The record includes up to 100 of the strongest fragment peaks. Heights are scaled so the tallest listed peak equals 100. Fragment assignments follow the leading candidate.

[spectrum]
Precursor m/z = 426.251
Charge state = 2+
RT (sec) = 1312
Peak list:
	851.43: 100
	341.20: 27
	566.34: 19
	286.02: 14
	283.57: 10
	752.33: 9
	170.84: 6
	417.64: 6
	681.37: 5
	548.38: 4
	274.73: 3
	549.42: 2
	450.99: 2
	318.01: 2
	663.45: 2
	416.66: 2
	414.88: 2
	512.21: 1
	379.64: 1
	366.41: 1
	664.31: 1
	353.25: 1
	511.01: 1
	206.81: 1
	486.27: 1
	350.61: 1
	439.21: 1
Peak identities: 341.20 (y(3) +PPK); 566.34 (y(5) +PK); 283.57 (y(5)(2+)); 681.37 (y(6) +D); 752.33 (y(7) +A); 170.84 (b(2) +VA); 286.02 (b(3) +D); 548.38 (y(5)-18); 549.42 (y(5)-18 iso1)
Likeliest peptide: VADPKPPK
P(correct): 99%
Intensity explained: 43% | Source protein: Glutaconyl-CoA decarboxylase, subunit alpha (gcdA, A0A975BV09) | Position in protein: 294-301 | Measured neutral mass: 850.487 Da | Order not shown by the fragments: P4-K5, P6-K8

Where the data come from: The sample was prepared from Desulfonema magnum str. Montpellier. Digestion protease: trypsin. Tandem mass spectra were obtained on Bruker Daltonics amaZon series. Expect fragment mass errors of up to 0.5 m/z.